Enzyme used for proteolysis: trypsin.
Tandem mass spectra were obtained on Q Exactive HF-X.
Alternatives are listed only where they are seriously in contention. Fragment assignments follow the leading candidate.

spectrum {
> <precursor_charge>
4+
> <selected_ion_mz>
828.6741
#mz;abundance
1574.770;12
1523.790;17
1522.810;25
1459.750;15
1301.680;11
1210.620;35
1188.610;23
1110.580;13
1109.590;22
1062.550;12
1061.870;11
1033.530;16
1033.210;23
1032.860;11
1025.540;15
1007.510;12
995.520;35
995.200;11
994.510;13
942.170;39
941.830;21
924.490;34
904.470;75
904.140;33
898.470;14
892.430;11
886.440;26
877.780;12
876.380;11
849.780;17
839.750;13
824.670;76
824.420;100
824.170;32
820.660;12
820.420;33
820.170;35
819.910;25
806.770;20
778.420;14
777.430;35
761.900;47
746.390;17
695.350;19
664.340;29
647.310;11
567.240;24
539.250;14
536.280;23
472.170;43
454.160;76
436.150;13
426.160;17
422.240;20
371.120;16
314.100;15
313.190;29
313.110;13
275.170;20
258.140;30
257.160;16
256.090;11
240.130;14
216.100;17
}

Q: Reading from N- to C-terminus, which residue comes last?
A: K = lysine.

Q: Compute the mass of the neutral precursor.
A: The expression (m/z − 1.00728) × 4 evaluates to 3310.667 Da.

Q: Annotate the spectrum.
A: 275.170 (y2 +QK) | 422.240 (y3 +F) | 536.280 (y4 +N) | 664.340 (y5 +Q) | 777.430 (y6 +L) | 924.490 (y7 +F) | 995.520 (y8 +A) | 1109.590 (y9 +N) | 1210.620 (y10 +T) | 1522.810 (y13 +PSK) | 761.900 (y13^2) | 806.770 (y20^3) | 849.780 (y21^3 +E) | 904.140 (y22^3 +Y) | 941.830 (y23^3 +L) | 994.510 (y25^3 +GT) | 1032.860 (y26^3 +D) | 1061.870 (y27^3 +S) | 216.100 (b2 +QS) | 257.160 (y2-H2O) | 258.140 (y2-NH3) | 647.310 (y5-NH3) | 313.110 (b3-H2O) | 314.100 (b3-NH3) | 371.120 (b4-NH3) | 472.170 (b5-NH3) | 876.380 (b8-H2O) | 886.440 (b15-H2O^2) | 1574.770 (b27-NH3^2) | 824.170 (parent-H2O^4) | 824.420 (parent-NH3^4) | 824.670 (parent-NH3^4 M+1) | 904.470 (y22^3 M+1) | 942.170 (y23^3 M+1)

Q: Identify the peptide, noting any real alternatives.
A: {"QSDGTLYEFRTYSLKPSKTNAFLQNFQK": "99%"}